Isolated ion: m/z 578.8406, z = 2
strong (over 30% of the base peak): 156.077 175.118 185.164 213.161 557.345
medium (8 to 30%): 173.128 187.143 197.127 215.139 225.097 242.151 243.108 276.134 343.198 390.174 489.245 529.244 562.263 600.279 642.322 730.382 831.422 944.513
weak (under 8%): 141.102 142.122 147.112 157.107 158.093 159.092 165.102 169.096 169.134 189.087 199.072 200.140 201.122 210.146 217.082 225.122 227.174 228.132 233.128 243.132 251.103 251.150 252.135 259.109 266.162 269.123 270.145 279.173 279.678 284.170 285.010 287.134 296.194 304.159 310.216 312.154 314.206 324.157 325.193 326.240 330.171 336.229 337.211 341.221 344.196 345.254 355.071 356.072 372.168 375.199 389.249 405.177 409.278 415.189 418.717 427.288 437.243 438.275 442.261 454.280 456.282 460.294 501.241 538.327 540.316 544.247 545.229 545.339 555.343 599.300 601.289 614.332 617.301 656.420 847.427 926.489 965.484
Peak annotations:
  156.077 y1 +H
  243.108 y2 +S
  390.174 y3 +F
  489.245 y4 +V
  617.301 y5 +Q
  730.382 y6 +L
  831.422 y7 +T
  944.513 y8 +L
  213.161 b2 +LV
  326.240 b3 +L
  427.288 b4 +T
  225.097 y2-H2O
  372.168 y3-H2O
  599.300 y5-H2O
  600.279 y5-NH3
  926.489 y8-H2O
  409.278 b4-H2O
  185.164 a2
  187.143 internal LT-CO
  197.127 internal LT-H2O
  215.139 internal LT
  228.132 internal QV
  296.194 internal VLT-H2O
  314.206 internal VLT
  343.198 internal TLQ
  375.199 internal QVF
  442.261 internal TLQV
  456.282 internal LTLQ
Match: LVLTLQVFSH [99%]
Modified residues: none; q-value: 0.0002; Protein's organism: Homo sapiens; Neutral mass: 1155.667 Da; Peptide ends: one end was not made by the enzyme

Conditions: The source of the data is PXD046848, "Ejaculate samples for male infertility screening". The sample originates from Homo sapiens. Conditions of this sample: material: seminal plasma; clinical group: healthy normozoospermic fertile. Digestion was done with trypsin. The mass spectrometer used for acquisition was Q Exactive HF.